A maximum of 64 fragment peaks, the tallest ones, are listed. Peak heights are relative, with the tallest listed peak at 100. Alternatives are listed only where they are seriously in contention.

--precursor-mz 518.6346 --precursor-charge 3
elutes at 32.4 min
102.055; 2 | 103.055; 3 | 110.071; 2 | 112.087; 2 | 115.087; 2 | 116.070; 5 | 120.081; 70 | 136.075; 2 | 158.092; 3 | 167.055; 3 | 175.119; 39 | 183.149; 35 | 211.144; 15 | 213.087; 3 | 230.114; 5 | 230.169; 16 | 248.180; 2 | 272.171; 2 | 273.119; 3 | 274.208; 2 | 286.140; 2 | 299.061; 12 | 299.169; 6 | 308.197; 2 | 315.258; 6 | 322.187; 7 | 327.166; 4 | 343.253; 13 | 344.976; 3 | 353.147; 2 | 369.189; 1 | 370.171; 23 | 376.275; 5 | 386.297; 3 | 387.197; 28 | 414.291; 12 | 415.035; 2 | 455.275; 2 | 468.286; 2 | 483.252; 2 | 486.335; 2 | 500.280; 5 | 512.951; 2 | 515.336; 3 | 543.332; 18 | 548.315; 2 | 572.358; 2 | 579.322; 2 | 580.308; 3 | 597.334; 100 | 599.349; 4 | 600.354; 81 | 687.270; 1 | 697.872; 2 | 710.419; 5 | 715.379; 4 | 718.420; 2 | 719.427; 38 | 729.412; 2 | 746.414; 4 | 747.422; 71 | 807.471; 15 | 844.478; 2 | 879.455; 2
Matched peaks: 102.055 (Imm-E), 112.087 (Imm-R-NH3), 120.081 (Imm-F), 158.092 (y(1)-NH3), 175.119 (y(1)), 183.149 (int. PL-CO), 211.144 (int. PL), 213.087 (int. PD), 230.169 (whole tag), 273.119 (y(2)-NH3), 299.169 (y(5)++), 308.197 (int. PLP), 315.258 (a(1)), 343.253 (b(1)), 369.189 (y(3)-H2O), 370.171 (y(3)-NH3), 386.297 (a(2)), 387.197 (y(3)), 414.291 (b(2)), 483.252 (y(4)-NH3), 500.280 (y(4)), 515.336 (a(3)), 543.332 (b(3)), 572.358 (a(4)), 579.322 (y(5)-H2O), 580.308 (y(5)-NH3), 597.334 (y(5)), 600.354 (b(4)), 710.419 (y(6)), 719.427 (a(5)), 729.412 (b(5)-H2O), 747.422 (b(5)), 807.471 (y(7)), 844.478 (b(6))
Candidates, best first:
1. (+229.16)-LAEGFPLPLPDR (prob. 0.99)
Calculated monoisotopic mass: 1552.8816 Da
Mass error: +0.2 ppm
Intensity explained: 87%
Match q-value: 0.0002
Taxon: Gallus gallus
Measured neutral mass: 1552.882 Da
Order taken from the database: P10-D11

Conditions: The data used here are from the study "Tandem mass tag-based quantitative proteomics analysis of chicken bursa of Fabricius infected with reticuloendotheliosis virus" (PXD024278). Organism(s): Gallus gallus. Experimental condition: strain: specific-pathogen-free chicken; material: bursa of Fabricius; fraction: 5. Digestion: trypsin. Data were collected with HCD fragmentation on Q Exactive Plus.